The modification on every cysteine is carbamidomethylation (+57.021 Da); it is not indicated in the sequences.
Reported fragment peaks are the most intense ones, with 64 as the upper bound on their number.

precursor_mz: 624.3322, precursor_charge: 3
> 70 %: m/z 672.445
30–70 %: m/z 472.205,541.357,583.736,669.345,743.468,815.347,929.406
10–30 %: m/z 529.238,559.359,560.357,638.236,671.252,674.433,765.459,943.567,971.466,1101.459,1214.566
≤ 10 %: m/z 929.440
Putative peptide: VLDDQDEIEAALATLVR - 90%
Chemical formula: C80H135N21O30 | Error: +3.4 ppm | Cleavages seen: 4 of 16 | Protein match: Uncharacterized protein (CHLRE_10g442150v5, A0A2K3DAK8) | Location: 665-681 | Organism: Chlamydomonas reinhardtii
Peak labels: 472.205 (internal LDDQ) | 559.359 (y5) | 672.445 (y6) | 815.347 (b7) | 943.567 (y9)

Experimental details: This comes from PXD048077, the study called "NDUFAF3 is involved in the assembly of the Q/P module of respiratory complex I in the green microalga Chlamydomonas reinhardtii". Origin (species): Chlamydomonas reinhardtii. Experimental condition: material: purified mitochondria; extract: immunoprecipitation eluate. Proteins were cut into peptides with trypsin. Instrument used: Q Exactive.